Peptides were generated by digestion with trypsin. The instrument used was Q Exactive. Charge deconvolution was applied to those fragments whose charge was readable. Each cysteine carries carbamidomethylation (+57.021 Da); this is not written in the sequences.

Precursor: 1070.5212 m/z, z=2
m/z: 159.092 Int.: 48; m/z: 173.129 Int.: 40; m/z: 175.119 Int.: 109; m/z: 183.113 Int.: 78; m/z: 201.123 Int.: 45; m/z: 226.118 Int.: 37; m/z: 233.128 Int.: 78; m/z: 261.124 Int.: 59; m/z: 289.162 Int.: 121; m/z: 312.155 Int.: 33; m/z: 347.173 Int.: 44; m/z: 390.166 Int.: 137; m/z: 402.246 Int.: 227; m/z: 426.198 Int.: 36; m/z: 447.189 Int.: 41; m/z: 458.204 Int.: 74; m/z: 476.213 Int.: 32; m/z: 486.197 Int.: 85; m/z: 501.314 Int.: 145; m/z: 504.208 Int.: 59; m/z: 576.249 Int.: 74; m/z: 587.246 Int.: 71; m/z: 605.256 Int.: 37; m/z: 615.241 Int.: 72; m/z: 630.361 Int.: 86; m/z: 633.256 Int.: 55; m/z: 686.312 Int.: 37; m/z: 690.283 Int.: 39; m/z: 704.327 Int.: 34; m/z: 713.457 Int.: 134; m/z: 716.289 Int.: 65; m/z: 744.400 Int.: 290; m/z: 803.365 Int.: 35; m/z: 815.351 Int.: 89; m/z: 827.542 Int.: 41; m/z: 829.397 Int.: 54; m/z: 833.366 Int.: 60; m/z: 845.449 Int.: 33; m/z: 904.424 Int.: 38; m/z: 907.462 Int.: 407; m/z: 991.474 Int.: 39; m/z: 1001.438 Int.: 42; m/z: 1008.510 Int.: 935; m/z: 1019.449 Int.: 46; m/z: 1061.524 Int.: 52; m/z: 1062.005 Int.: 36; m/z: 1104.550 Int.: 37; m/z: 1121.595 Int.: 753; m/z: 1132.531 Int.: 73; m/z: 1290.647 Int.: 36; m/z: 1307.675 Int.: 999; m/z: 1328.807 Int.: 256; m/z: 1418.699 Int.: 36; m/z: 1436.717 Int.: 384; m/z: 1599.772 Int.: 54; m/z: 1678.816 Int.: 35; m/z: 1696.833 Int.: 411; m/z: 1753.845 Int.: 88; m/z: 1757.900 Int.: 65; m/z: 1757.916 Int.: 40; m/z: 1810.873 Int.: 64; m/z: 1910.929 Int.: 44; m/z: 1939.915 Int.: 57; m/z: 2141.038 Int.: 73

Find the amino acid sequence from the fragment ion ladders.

Precursor m/z 1070.5212, charge 2+, neutral mass 2139.028 Da.

y series (read from the C-terminus; start 19.018, water plus a proton):
y1 175.119: +156.101 = R
y2 289.162: +114.043 = N
y3 402.246: +113.084 = L/I
y4 501.314: +99.068 = V
y5 630.361: +129.047 = E
y6 744.400: +114.039 = N
y7 907.462: +163.062 = Y
y8 1008.510: +101.048 = T
y9 1121.595: +113.085 = L/I
y10 1307.675: +186.080 = W
y11 1436.717: +129.042 = E
y12 1599.772: +163.055 = Y
y13 1696.833: +97.061 = P
y14 1753.845: +57.012 = G
y15 1810.873: +57.028 = G
y16 1939.915: +129.042 = E
Interval from the last y ion to the full peptide (MH+): 200.12 = a gap, perhaps L/I + S, or T + V

b ladder as read from the N-terminus, with a proton (1.007) as the base:
b2 201.123: +200.116 = a gap, perhaps L/I + S, or T + V
b? 704.327: +503.204 = a gap (residues unknown)
b? 833.366: +129.039 = E
b? 1019.449: +186.083 = W
b? 1132.531: +113.082 = L/I

These singly charged ions give only part of the sequence: [200.116]EGGPYEWLTYNEVLNR. Any L could be I.

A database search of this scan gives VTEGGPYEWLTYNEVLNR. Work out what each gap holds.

Gap 200.116 -> VT (200.116)
The peptide's calculated mass is 2139.027 Da.

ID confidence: secure
Peak annotations:
ion	m/z
immonium W	159.092
a2	173.129
y1	175.119
b2-H2O	183.113
b2	201.123
internal PY-CO	233.128
internal PY	261.124
y2	289.162
b3-H2O	312.155
internal PYE	390.166
y3	402.246
b5-H2O	426.198
internal GPYE	447.189
y4	501.314
internal PYEW	576.249
y5	630.361
b7-H2O	686.312
b7	704.327
y6	744.400
b8-H2O	815.351
b8	833.366
y7	907.462
b9-H2O	1001.438
y8	1008.510
b9	1019.449
parent-H2O²⁺	1061.524
parent-NH3²⁺	1062.005
y9	1121.595
b10	1132.531
y10-NH3	1290.647
y10	1307.675
y11-H2O	1418.699
y11	1436.717
y12	1599.772
y13-H2O	1678.816
y13	1696.833
y14	1753.845
y15	1810.873
y16	1939.915